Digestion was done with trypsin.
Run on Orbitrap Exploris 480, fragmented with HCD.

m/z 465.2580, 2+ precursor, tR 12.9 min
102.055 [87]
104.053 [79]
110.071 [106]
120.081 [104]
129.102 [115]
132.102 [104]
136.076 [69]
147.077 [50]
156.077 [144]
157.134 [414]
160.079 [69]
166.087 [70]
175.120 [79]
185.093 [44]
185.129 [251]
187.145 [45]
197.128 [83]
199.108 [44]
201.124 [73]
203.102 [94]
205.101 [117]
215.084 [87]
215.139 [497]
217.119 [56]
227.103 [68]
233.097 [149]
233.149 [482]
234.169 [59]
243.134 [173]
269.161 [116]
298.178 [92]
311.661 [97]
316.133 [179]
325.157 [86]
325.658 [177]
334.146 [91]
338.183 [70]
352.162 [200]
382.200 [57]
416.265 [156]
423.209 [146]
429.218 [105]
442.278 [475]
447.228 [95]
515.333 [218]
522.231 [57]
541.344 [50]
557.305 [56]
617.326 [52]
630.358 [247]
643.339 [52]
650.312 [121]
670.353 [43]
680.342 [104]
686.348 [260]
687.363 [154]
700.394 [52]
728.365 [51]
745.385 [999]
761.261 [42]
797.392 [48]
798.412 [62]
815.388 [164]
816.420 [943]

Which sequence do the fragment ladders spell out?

The precursor at m/z 465.2580, charge 2+, has a neutral mass of 928.501 Da.

y ladder from the C-terminus, baseline water + proton = 19.018:
y1 147.077: +128.059 = Q
y3 416.265: +269.188 = a gap that may be L/I + R (this step gives no order)
y4 515.333: +99.068 = V
y5 630.358: +115.025 = D
y6 745.385: +115.027 = D
y7 816.420: +71.035 = A
The gap from the last y ion to the whole peptide (MH+) is 113.09, which corresponds to L/I

Together the steps give LADDV[gap 269.188]Q, with each open stretch written as its mass. Mass does not tell L from I, so L stands for either.

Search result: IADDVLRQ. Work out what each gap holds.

LR accounts for the 269.188 gap (calc. 269.185).
Its calculated mass is 928.498 Da, and the precursor gives 928.501.

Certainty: 99%
Peak assignments: 745.385 [y6]; 816.420 [y7]; 157.134 [a2]; 185.129 [b2]; 630.358 [y5]; 515.333 [y4]; 416.265 [y3]; 798.412 [y7-H2O]; 728.365 [y6-NH3]; 147.077 [y1]